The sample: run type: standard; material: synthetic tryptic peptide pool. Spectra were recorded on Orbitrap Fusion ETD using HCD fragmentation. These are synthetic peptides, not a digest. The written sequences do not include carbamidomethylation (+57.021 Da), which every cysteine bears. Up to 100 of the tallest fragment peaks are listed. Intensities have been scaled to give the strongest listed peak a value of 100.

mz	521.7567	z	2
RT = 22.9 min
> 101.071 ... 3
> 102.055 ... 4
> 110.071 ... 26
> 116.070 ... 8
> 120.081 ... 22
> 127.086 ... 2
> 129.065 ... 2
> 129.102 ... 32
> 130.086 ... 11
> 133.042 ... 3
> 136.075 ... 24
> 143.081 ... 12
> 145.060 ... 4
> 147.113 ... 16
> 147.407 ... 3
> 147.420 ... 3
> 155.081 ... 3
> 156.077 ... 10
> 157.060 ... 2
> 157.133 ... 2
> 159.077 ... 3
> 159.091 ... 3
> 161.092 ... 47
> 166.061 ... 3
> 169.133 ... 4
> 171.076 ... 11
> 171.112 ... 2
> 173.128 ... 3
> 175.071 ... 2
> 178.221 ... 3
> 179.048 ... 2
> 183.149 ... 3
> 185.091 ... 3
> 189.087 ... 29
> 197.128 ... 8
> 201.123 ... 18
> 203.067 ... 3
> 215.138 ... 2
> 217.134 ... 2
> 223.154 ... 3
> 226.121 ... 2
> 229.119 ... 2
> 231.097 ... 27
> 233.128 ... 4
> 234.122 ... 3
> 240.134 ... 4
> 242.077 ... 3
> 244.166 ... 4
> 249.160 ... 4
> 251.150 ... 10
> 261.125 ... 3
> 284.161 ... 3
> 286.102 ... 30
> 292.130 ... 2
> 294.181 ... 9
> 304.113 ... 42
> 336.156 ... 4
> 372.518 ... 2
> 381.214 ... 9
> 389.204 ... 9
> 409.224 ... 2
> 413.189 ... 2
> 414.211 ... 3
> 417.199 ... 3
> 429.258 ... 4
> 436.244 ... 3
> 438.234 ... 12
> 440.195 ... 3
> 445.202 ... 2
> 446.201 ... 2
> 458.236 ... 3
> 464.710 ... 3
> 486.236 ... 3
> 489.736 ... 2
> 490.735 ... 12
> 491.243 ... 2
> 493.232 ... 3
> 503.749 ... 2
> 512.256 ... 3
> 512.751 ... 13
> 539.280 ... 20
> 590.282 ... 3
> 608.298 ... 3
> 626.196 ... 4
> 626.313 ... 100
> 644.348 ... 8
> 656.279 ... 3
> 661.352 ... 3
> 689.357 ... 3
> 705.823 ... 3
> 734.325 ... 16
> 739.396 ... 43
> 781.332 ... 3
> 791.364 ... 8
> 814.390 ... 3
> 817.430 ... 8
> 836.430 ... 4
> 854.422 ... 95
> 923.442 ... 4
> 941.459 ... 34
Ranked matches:
#1 TSDISTGSFK	0.99
Calculated monoisotopic mass: 1041.4979 Da
Error: +1.0 ppm
Matched intensity: 65%
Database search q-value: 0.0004
Measured neutral mass: 1041.499 Da
Specificity: one end was not made by the enzyme
Order not fixed by the main ion series: none
Ion assignments:
y1: 147.11
y2: 294.18
y3: 381.21
y4: 438.23
y5: 539.28
y6: 626.31
y7: 739.40
y8: 854.42
y9: 941.46
b2: 189.09
b3: 304.11
b4: 417.20
y1-H2O: 129.10
y1-NH3: 130.09
y6-H2O: 608.30
y9-H2O: 923.44
b2-H2O: 171.08
b3-H2O: 286.10
a2: 161.09
a4: 389.20
prec-H2O^2: 512.75
int GS: 145.06
int TG: 159.08
int IS-CO: 173.13
int SD-CO: 175.07
int IS: 201.12
int SD: 203.07
int DI: 229.12
int GSF: 292.13
imm F: 120.08